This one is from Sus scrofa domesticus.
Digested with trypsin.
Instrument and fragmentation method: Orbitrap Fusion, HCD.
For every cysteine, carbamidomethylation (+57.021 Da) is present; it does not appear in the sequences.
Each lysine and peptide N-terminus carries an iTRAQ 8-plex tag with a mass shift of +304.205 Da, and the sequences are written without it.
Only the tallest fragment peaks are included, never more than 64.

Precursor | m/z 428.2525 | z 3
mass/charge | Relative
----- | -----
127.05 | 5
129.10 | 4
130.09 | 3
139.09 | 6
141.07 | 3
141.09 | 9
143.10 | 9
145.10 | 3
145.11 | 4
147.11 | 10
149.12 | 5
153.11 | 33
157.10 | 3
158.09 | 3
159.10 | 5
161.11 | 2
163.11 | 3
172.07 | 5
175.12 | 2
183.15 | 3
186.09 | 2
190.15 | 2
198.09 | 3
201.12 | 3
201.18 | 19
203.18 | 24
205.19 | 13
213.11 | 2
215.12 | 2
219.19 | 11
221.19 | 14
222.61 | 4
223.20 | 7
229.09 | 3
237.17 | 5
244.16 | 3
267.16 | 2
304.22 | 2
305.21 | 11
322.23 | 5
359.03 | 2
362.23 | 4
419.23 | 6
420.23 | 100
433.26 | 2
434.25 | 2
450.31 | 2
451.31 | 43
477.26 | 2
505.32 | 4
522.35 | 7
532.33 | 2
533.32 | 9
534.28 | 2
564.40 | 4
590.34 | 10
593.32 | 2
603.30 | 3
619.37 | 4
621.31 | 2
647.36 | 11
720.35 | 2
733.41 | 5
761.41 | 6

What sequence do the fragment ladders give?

The precursor's neutral mass is 1281.736 Da, given m/z 428.2525 and charge 3+.

Beginning at a proton (1.007), read the b ions from the N-terminus:
b1 420.23: +419.22 = D with the terminal +304.21
b2 533.32: +113.09 = L/I
b3 590.34: +57.02 = G
b4 647.36: +57.02 = G
b5 761.41: +114.05 = N
Last b ion to MH+ minus water: 503.32 = a gap consistent with A + K(+304.21)

These steps get as far as DLGGN(503.32 Da), leaving the gaps open. Each L may be isoleucine.

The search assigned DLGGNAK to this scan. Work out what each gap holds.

503.32: AK[iTRAQ8plex], 503.337 by calculation
Peptide mass: 1281.750 Da (calculated).

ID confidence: high, 99%
Peaks accounted for: {"y1+": 451.31, "y2+": 522.35, "b1+": 420.23, "b2+": 533.32, "b3+": 590.34, "b4+": 647.36, "b5+": 761.41, "y3-NH3+": 619.37, "y5-NH3+": 733.41, "a2+": 505.32, "int. NA-CO": 158.09, "int. GN": 172.07, "int. NA": 186.09, "int. GGN": 229.09}